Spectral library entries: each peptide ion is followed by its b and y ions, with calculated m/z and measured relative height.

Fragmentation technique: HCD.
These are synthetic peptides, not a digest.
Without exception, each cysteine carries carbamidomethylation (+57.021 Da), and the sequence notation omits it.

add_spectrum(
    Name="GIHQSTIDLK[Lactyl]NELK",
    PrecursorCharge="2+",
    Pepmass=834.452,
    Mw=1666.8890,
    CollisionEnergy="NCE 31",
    mz=[147.113, 171.113, 260.197, 308.172, 389.239, 436.230, 466.258, 503.282, 523.262, 624.310, 703.398, 737.394, 749.399, 816.483, 852.421, 931.509, 965.505, 1044.594, 1145.641, 1232.673, 1360.732, 1521.791],
    intensity=[43, 8, 10, 100, 9, 27, 2, 23, 12, 10, 8, 22, 51, 22, 15, 12, 4, 6, 7, 73, 29, 5],
    assignment=["y1", "b2", "y2", "b3", "y3", "b4", "y7++", "y4", "b5", "b6", "y5", "b7", "y12++", "y6", "b8", "y7", "b9", "y8", "y9", "y10", "y11", "b13"]
)

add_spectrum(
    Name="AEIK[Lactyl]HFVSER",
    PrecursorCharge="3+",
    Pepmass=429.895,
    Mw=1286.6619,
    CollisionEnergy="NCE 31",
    mz=[175.119, 196.100, 201.087, 245.635, 304.162, 314.171, 319.169, 326.177, 387.698, 391.194, 399.711, 487.756, 490.262, 544.298, 608.820, 637.330, 651.346, 774.389, 798.414, 897.483, 974.505],
    intensity=[56, 2, 76, 1, 8, 3, 1, 10, 73, 66, 6, 100, 58, 58, 23, 73, 3, 96, 5, 2, 13],
    assignment=["y1", "y3++", "b2", "y4++", "y2", "b3", "y5++", "b5++", "y6++", "y3", "b6++", "y7++", "y4", "y8++", "y9++", "y5", "b5", "y6", "b6", "b7", "y7"]
)

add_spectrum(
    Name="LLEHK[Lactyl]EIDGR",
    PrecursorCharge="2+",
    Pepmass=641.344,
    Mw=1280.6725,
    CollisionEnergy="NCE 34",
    mz=[175.119, 227.175, 232.140, 347.167, 356.218, 395.209, 411.721, 460.251, 463.738, 493.277, 528.259, 584.801, 589.294, 693.393, 789.410, 822.436, 926.469, 935.520, 1050.547, 1055.512, 1107.568, 1168.596],
    intensity=[29, 20, 100, 13, 2, 2, 1, 16, 67, 11, 18, 27, 42, 11, 71, 11, 47, 4, 20, 48, 1, 5],
    assignment=["y1", "b2", "y2", "y3", "b3", "y6++", "b6++", "y4", "y7++", "b4", "y8++", "y9++", "y5", "b5", "y6", "b6", "y7", "b7", "b8", "y8", "b9", "y9"]
)

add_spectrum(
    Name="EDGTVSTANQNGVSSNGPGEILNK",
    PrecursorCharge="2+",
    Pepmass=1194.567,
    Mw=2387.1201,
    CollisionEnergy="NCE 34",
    mz=[147.113, 245.077, 261.156, 374.240, 403.146, 487.324, 770.441, 827.462, 941.505, 1028.537, 1115.569, 1271.659, 1385.702, 1513.760],
    intensity=[14, 19, 73, 78, 20, 54, 63, 84, 24, 27, 100, 44, 28, 22],
    assignment=["y1", "b2", "y2", "y3", "b4", "y4", "y7", "y8", "y9", "y10", "y11", "y13", "y14", "y15"]
)

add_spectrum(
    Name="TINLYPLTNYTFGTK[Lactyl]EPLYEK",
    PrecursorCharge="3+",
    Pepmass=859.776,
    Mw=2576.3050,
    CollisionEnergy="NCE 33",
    mz=[147.113, 215.139, 276.155, 325.181, 329.182, 442.266, 552.303, 1030.557, 1079.562],
    intensity=[100, 48, 19, 24, 22, 14, 23, 23, 41],
    assignment=["y1", "b2", "y2", "y5++", "b3", "b4", "y4", "b9", "y8"]
)

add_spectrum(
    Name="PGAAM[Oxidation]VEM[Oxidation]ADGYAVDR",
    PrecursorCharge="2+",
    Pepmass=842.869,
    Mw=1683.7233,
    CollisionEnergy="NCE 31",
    mz=[155.081, 175.119, 226.119, 290.146, 297.156, 389.214, 444.191, 460.251, 543.260, 621.277, 623.315, 672.302, 680.336, 694.795, 730.313, 794.343, 795.363, 819.338, 866.400, 890.375, 1005.402, 1013.436, 1062.423, 1142.478, 1225.486, 1241.547, 1296.524, 1388.582, 1395.592, 1459.619, 1510.619, 1530.656],
    intensity=[54, 89, 100, 29, 58, 20, 53, 24, 43, 6, 6, 26, 76, 3, 11, 1, 30, 3, 52, 3, 12, 28, 4, 63, 1, 48, 3, 14, 17, 3, 1, 1],
    assignment=["b2", "y1", "b3", "y2", "b4", "y3", "b5", "y4", "b6", "y11++", "y5", "b7", "y6", "y12++", "y13++", "y15++", "y7", "b8", "y8", "b9", "b10", "y9", "b11", "y10", "b12", "y11", "b13", "y12", "b14", "y13", "b15", "y14"]
)

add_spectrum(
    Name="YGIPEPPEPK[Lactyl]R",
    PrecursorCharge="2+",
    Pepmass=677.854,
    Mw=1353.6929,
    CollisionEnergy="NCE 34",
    mz=[175.119, 221.092, 334.176, 349.695, 398.222, 472.288, 560.271, 601.330, 698.383, 795.436, 924.479, 1021.531],
    intensity=[43, 18, 2, 15, 100, 21, 2, 4, 22, 60, 3, 23],
    assignment=["y1", "b2", "b3", "y5++", "y6++", "y3", "b5", "y4", "y5", "y6", "y7", "y8"]
)

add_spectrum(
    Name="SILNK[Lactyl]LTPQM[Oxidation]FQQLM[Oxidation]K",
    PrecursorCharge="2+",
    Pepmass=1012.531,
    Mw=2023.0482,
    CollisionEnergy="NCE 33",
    mz=[147.113, 201.123, 294.148, 314.207, 428.250, 628.366, 663.349, 1182.565, 1283.612],
    intensity=[26, 88, 37, 38, 100, 64, 23, 100, 49],
    assignment=["y1", "b2", "y2", "b3", "b4", "b5", "y5", "y9", "y10"]
)

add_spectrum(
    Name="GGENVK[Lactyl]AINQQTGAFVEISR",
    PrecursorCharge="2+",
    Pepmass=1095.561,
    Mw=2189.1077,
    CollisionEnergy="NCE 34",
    mz=[175.119, 244.093, 262.151, 358.136, 375.235, 457.204, 504.278, 603.346, 728.357, 750.414, 821.452, 878.473, 979.521, 1107.579, 1235.638, 1349.681, 1462.765, 1533.802, 1733.918],
    intensity=[21, 19, 20, 14, 19, 28, 18, 14, 13, 17, 13, 23, 25, 29, 32, 100, 59, 70, 30],
    assignment=["y1", "b3", "y2", "b4", "y3", "b5", "y4", "y5", "b7", "y6", "y7", "y8", "y9", "y10", "y11", "y12", "y13", "y14", "y15"]
)

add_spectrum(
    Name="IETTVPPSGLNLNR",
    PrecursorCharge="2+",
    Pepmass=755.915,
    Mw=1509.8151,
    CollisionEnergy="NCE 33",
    mz=[175.119, 243.134, 344.182, 435.743, 484.270, 516.289, 773.426, 870.479, 882.457, 967.532, 1066.600, 1167.648, 1268.696],
    intensity=[8, 13, 3, 4, 20, 2, 3, 9, 3, 100, 3, 2, 3],
    assignment=["y1", "b2", "b3", "y8++", "y9++", "y4", "y7", "y8", "b9", "y9", "y10", "y11", "y12"]
)